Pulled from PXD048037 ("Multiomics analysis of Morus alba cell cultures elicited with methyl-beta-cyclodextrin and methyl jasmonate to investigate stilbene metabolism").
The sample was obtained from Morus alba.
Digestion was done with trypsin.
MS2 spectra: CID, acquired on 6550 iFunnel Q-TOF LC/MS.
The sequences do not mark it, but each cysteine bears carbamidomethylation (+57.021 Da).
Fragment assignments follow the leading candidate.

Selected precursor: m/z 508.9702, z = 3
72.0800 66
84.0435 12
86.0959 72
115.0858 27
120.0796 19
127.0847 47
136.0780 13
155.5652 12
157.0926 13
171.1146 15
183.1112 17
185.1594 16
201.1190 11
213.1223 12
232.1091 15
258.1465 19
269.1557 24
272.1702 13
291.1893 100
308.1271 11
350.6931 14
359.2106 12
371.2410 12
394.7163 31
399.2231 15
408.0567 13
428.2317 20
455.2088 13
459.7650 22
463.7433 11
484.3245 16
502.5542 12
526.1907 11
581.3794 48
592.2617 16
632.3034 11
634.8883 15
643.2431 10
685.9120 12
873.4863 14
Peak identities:
  272.1702 y_2 +PR
  371.2410 y_3 +V
  484.3245 y_4 +L
  581.3794 y_5 +P
  291.1893 y_5++
  258.1465 b_3 +GVT
  873.4863 b_8
  72.0800 immonium V
  86.0959 immonium L/I
  120.0796 immonium F
Potential peptides:
1) GVTPK(+43.01)FSLAPLVPR, less likely, 35%
Measured neutral mass: 1523.889 Da